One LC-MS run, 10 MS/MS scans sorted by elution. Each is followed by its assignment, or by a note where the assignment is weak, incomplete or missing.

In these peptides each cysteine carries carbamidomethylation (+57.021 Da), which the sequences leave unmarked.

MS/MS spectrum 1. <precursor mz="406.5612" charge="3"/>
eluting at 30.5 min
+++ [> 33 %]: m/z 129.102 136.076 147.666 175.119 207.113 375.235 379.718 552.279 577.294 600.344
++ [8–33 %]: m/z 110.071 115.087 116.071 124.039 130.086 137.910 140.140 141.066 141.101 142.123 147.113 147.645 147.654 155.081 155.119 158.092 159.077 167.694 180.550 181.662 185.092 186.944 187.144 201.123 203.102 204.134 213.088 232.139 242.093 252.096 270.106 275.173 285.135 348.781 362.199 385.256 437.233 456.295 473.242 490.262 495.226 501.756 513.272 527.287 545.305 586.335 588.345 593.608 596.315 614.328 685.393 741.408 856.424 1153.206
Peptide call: LGRGETLQSAGK via the M+1 peak
Confidence in the match: 99%
Elemental formula: C50H89N17O18
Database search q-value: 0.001
Protein's organism: Mycobacterium tuberculosis
Measured neutral mass: 1216.662 Da (M+1 peak)
Explained peaks: 129.102 is y1-H2O, 130.086 is y1-NH3, 147.113 is y1, 204.134 is y2, 275.173 is y3, 362.199 is y4, 473.242 is y5-NH3, 490.262 is y5, 513.272 is b5, 586.335 is a6, 596.315 is b6-H2O, 614.328 is b6

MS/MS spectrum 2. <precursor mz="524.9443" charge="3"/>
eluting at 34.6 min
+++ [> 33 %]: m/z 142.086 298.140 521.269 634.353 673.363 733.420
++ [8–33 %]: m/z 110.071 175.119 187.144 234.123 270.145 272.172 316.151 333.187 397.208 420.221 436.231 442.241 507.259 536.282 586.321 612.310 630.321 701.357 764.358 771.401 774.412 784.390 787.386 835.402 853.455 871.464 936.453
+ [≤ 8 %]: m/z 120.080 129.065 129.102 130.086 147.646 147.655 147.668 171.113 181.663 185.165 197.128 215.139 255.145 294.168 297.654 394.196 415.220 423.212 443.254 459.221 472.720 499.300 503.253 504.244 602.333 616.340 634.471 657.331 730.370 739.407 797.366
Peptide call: RAVDSTAPTSSVQPR via the M+1 peak
Confidence in the match: 99%
Elemental formula: C64H110N22O24
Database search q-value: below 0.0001
Protein's organism: Mycobacterium tuberculosis
Measured neutral mass: 1571.811 Da (M+1 peak)
Explained peaks: 175.119 is y1, 255.145 is y2-NH3, 270.145 is TAP internal, 272.172 is y2, 436.231 is y8^2+, 442.241 is b4, 499.300 is y4, 612.310 is b6-H2O, 630.321 is b6, 673.363 is y6, 701.357 is b7, 774.412 is y7, 853.455 is y8-H2O, 871.464 is y8

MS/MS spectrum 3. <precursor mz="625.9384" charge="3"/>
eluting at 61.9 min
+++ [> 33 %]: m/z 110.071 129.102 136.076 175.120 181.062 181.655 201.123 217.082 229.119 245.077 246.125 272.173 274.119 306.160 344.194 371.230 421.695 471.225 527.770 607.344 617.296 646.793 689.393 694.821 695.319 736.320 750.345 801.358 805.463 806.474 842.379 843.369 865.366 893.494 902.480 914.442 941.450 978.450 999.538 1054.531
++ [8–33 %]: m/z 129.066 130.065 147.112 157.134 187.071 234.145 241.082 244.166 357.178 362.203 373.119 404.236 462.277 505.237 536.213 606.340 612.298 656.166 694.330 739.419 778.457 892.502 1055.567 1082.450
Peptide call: DEENM[+15.9949]WLVTDHQGER via the M+1 peak
Confidence in the match: 65%
Next best: DEENMW[+15.9949]LVTDHQGER via the M+1 peak 15%; another sequence or form 20%
Localization is not certain.
Measured neutral mass: 1874.793 Da (M+1 peak)
Explained peaks for the leading candidate: 110.071 is imm(H), 175.120 is y1, 217.082 is a2, 245.077 is b2, 421.695 is y7^2+, 471.225 is y8^2+, 527.770 is y9^2+, 612.298 is y10-NH3^2+, 694.330 is y11^2+, 842.379 is y7, 941.450 is y8, 1054.531 is y9

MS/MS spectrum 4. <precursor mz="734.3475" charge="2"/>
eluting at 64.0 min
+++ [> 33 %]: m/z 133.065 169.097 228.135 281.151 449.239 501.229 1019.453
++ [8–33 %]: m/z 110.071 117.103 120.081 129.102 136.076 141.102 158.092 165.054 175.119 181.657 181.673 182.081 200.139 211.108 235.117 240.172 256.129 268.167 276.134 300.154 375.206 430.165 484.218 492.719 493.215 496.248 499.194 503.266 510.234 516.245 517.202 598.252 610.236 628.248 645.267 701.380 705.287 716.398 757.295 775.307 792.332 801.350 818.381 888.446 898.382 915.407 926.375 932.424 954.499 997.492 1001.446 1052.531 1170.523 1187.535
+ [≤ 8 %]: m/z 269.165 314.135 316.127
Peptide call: VQFQSGGNNSPAVY
Confidence in the match: 99%
Elemental formula: C64H94N18O22
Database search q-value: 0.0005
Protein's organism: Mycobacterium tuberculosis
Measured neutral mass: 1466.680 Da
Explained peaks: 120.081 is imm(F), 136.076 is imm(Y), 182.081 is y1, 200.139 is a2, 211.108 is b2-NH3, 228.135 is b2, 256.129 is SPA internal, 268.167 is PAV internal, 281.151 is y2, 316.127 is NNS internal, 375.206 is b3, 449.239 is y4, 503.266 is b4, 801.350 is b8-NH3, 818.381 is b8, 915.407 is b9-NH3, 932.424 is b9, 1001.446 is b10-H2O, 1019.453 is b10, 1170.523 is b12-NH3, 1187.535 is b12

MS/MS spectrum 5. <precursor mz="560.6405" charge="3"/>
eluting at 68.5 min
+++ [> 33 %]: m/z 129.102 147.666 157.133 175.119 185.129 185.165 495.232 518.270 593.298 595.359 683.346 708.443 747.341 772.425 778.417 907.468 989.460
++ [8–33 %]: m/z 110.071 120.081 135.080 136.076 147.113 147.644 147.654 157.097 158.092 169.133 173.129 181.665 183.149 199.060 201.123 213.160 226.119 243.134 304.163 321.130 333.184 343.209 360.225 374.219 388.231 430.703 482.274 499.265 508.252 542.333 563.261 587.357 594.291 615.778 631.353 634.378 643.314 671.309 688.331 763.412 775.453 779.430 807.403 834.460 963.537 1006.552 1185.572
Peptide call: IAVPLPVPHAGAHDER via the M+1 peak
Confidence in the match: 60%
Next best: another sequence or form 40%
Measured neutral mass: 1678.900 Da (M+1 peak)
Explained peaks: 110.071 is imm(H), 157.133 is a2, 158.092 is y1-NH3, 175.119 is y1, 185.129 is b2, 304.163 is y2, 495.232 is y9^2+, 593.298 is y11^2+, 989.460 is y9, 1185.572 is y11

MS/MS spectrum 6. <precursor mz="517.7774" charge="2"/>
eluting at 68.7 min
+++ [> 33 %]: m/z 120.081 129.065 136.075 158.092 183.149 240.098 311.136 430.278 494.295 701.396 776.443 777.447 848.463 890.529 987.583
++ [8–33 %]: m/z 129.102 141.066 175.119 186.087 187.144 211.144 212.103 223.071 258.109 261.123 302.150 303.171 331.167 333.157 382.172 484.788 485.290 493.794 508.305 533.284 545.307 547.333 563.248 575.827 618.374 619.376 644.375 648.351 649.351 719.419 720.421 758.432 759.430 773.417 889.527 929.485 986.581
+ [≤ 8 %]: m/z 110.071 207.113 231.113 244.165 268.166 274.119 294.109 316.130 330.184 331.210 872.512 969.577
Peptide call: NAFGVDVGVR via the M+1 peak
Confidence in the match: 99%
Elemental formula: C45H72N14O14
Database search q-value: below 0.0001
Protein's organism: Mycobacterium tuberculosis
Measured neutral mass: 1033.540 Da (M+1 peak)
Explained peaks: 120.081 is imm(F), 158.092 is a2, 175.119 is y1, 186.087 is b2, 316.130 is b3-NH3, 331.210 is y3, 333.157 is b3, 430.278 is y4, 545.307 is y5, 644.375 is y6, 701.396 is y7, 848.463 is y8

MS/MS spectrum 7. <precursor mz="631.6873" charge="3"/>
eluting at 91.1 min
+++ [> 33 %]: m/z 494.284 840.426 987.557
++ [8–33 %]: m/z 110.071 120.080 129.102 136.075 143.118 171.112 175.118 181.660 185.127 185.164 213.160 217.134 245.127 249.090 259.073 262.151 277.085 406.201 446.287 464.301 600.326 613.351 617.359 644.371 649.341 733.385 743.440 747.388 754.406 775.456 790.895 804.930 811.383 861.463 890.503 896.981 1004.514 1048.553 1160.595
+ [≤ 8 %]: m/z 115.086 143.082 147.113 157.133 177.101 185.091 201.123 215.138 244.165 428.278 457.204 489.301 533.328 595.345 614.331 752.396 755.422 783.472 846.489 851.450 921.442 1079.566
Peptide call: VALTPLHGVGGAMAVETLR via the M+1 peak
Confidence in the match: 99%
Elemental formula: C83H142N24O24S
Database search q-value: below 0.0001
Protein's organism: Mycobacterium tuberculosis
Measured neutral mass: 1892.040 Da (M+1 peak)
Explained peaks: 110.071 is imm(H), 143.118 is a2, 171.112 is b2, 175.118 is y1, 600.326 is y5-NH3, 617.359 is y5, 649.341 is y13^2+, 752.396 is b16^2+, 754.406 is y15^2+, 804.930 is y16^2+, 861.463 is y17^2+, 896.981 is y18^2+, 1004.514 is y10, 1160.595 is y12

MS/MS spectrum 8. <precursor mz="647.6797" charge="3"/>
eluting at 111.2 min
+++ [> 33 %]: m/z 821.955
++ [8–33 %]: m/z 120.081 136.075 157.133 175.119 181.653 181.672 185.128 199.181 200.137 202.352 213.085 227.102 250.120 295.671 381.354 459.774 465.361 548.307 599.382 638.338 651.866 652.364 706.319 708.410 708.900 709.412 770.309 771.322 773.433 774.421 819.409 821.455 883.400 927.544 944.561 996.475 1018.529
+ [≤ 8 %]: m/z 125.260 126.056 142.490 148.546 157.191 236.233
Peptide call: EYTKPLVLILDDFAM[+15.9949]R via the M+1 peak
Confidence in the match: 65%
Next best: another sequence or form 35%
Measured neutral mass: 1940.017 Da (M+1 peak)
Explained peaks: 120.081 is imm(F), 136.075 is imm(Y), 175.119 is y1, 652.364 is y11-H2O^2+, 706.319 is y6-CH4SO, 770.309 is y6, 774.421 is b13^2+, 883.400 is y7, 944.561 is b8, 996.475 is y8

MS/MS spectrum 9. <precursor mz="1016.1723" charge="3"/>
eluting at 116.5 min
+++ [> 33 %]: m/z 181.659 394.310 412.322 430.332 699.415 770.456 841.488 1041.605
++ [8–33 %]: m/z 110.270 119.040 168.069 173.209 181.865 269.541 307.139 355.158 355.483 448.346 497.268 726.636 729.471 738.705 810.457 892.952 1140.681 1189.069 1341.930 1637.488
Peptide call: VEDLAGM[+15.9949]DVFQGCPAEGLVSLAASVQPLR via the M+1 peak
Confidence in the match: 60%
Next best: another sequence or form 40%
Measured neutral mass: 3045.495 Da (M+1 peak)
Explained peaks: 699.415 is y6, 770.456 is y7, 841.488 is y8, 1041.605 is y10, 1140.681 is y11

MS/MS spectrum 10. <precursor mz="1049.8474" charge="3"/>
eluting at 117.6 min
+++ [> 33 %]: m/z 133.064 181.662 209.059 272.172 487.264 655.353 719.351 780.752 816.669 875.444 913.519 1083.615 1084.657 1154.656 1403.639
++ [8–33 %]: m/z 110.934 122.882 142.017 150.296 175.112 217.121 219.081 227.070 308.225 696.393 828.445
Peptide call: ASISGAEVGCQGEVGSAAAM[+15.9949]AAAGLAEILGGTPR via the M+2 peak
Confidence in the match: 60%
Next best: another sequence or form 40%
Measured neutral mass: 3146.520 Da (M+2 peak)
Explained peaks: 272.172 is y2, 487.264 is y5, 913.519 is y9, 1083.615 is y11, 1154.656 is y12

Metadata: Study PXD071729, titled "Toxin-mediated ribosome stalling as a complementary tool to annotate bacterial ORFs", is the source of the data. The sample was taken from Mycobacterium tuberculosis H37Rv. The enzyme used for digestion was trypsin. Acquired on Orbitrap Eclipse.